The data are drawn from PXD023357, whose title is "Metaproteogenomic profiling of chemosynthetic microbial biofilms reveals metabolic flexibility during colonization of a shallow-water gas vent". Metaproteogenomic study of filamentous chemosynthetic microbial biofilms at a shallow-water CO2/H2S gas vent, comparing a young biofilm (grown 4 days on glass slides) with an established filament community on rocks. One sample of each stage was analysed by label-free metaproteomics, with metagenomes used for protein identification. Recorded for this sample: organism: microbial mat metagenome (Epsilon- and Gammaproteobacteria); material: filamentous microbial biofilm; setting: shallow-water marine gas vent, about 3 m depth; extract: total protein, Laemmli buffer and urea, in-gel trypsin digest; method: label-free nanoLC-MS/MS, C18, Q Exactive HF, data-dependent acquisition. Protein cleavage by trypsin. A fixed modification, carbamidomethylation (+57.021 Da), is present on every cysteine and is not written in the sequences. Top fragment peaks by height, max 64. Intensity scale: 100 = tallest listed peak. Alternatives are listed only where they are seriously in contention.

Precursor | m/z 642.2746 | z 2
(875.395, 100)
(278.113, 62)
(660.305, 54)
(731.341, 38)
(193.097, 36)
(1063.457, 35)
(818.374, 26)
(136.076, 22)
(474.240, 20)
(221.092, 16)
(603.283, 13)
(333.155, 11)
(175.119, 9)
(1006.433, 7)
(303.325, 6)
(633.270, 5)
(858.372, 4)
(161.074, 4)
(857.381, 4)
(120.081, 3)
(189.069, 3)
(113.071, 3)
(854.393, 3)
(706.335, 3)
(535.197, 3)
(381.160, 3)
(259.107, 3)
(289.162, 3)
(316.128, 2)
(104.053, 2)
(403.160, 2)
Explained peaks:
M immonium	104.053
Y immonium	136.076
y1	175.119
a2	193.097
b2	221.092
b3	278.113
y2	289.162
y4	474.240
b6-H2O	535.197
y5	603.283
prec-H2O++	633.270
y6	660.305
y7	731.341
y10	1006.433
y11	1063.457
Sequence: GYGM(+15.99)GAAGEGQNR
Confidence: firm
Next best: -
Mods: oxidation on M4 | Formula: C50H78N18O20S | Theoretical neutral mass: 1282.5360 Da | Precursor error: -1.1 ppm | Matched intensity: 65% | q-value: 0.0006 | Observed mass: 1282.535 Da